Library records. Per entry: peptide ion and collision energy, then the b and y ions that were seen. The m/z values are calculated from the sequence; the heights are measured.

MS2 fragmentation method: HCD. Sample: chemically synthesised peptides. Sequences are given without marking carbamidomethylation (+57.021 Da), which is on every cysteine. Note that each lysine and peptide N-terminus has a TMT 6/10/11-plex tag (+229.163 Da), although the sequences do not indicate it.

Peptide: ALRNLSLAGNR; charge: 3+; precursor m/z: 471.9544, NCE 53
145.085 2 y2++
175.119 63 y1
285.700 22 b3++
289.162 4 y2
301.207 100 b1
342.721 15 b4++
346.183 12 y3
399.263 3 b5++
414.291 47 b2
417.220 30 y4
442.779 13 b6++
499.321 4 b7++
530.305 14 y5
570.393 3 b3
617.337 17 y6
684.435 3 b4
730.421 7 y7
844.464 3 y8

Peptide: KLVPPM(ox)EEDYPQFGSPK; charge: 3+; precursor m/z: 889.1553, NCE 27
350.760 7 b2++
376.276 4 y1
400.294 66 b3++
446.758 1 y6++
448.820 7 b4++
473.328 60 y2
495.285 100 y7++
560.361 16 y3
570.864 7 b6++
576.816 16 y8++
587.428 6 b1
617.382 56 y4
635.386 10 b7++
699.907 15 b8++
700.512 12 b2
757.420 97 b9++
764.450 49 y5
799.581 97 b3
838.952 91 b10++
887.479 6 b11++
892.509 13 y6
933.943 38 y14++
951.508 16 b12++
989.562 81 y7
1025.042 7 b13++
1053.553 3 b14++
1097.069 6 b15++
1140.722 1 b6
1152.625 10 y8
1267.652 4 y9
1269.764 1 b7
1398.807 1 b8
1513.834 6 b9
1676.897 9 b10

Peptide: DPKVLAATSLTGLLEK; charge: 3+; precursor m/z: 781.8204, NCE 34
309.705 2 y3++
345.197 80 b1
366.247 1 y4++
376.276 65 y1
400.258 7 b3++
445.281 5 y6++
449.792 26 b4++
501.823 1 y7++
505.318 85 y2
506.334 72 b5++
541.852 74 b6++
577.371 76 b7++
618.402 84 y3
627.895 73 b8++
671.411 100 b9++
727.953 66 b10++
731.486 24 y4
778.477 77 b11++
788.508 82 y5
799.508 2 b3
806.987 58 b12++
863.529 41 b13++
889.556 58 y6
898.576 3 b4
920.071 18 b14++
984.593 10 b15++
1000.132 36 y15++
1002.640 13 y7
1011.660 2 b5
1082.697 3 b6
1089.672 15 y8
1153.734 3 b7
1190.719 10 y9
1254.782 2 b8
1261.756 6 y10
1332.794 5 y11
1341.814 1 b9
1445.878 1 y12
1454.898 1 b10

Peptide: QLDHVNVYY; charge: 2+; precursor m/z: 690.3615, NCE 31
345.145 5 y2
362.203 24 b4++
411.737 16 b5++
468.759 100 b6++
471.313 1 b2
518.293 35 b7++
586.340 14 b3
599.825 4 b8++
723.399 15 b4
822.467 6 b5
936.510 3 b6
1035.578 2 b7

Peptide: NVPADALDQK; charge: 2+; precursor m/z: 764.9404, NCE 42
344.213 100 b1
376.276 12 y1
443.282 26 b2
504.334 26 y2
540.334 1 b3
611.371 1 b4
619.361 7 y3
726.398 9 b5
732.445 3 y4
797.435 2 b6
803.482 5 y5
918.509 1 y6
989.547 1 y7
1025.547 2 b8
1086.599 5 y8